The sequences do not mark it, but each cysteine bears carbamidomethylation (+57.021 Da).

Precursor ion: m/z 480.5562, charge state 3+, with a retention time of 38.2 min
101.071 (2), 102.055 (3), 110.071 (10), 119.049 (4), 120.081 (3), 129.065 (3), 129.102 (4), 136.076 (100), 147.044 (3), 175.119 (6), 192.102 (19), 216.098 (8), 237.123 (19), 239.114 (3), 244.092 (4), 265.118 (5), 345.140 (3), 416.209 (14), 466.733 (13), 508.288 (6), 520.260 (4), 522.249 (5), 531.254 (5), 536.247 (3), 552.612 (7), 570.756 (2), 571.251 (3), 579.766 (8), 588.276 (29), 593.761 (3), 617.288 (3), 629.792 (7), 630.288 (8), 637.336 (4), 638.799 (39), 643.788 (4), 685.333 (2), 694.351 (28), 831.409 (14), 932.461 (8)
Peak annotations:
136.076,imm. Y
638.799,y11²⁺
588.276,y10²⁺
694.351,y6
237.123,a2
416.209,y7²⁺
831.409,y7
466.733,y8²⁺
110.071,imm. H
630.288,y11-NH3²⁺
932.461,y8
216.098,internal TN
579.766,y10-NH3²⁺
629.792,y11-H2O²⁺
508.288,y4
175.119,y1
522.249,y9-H2O²⁺
531.254,y9²⁺
265.118,b2
637.336,y5
244.092,internal NE
345.140,internal TNE
239.114,internal TH
102.055,imm. E
Best hit: YTNETHGEGYLR (prob. 99%)
Chemical formula: C62H90N18O22
Explained intensity: 84%
Cleavages seen: 9 of 11
Order not shown by the fragments: G9-L11

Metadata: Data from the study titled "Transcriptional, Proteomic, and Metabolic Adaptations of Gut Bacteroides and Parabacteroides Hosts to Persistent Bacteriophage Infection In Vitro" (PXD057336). Digestion protease: trypsin. The measurements used Orbitrap Exploris 480 as the mass spectrometer and HCD for fragmentation.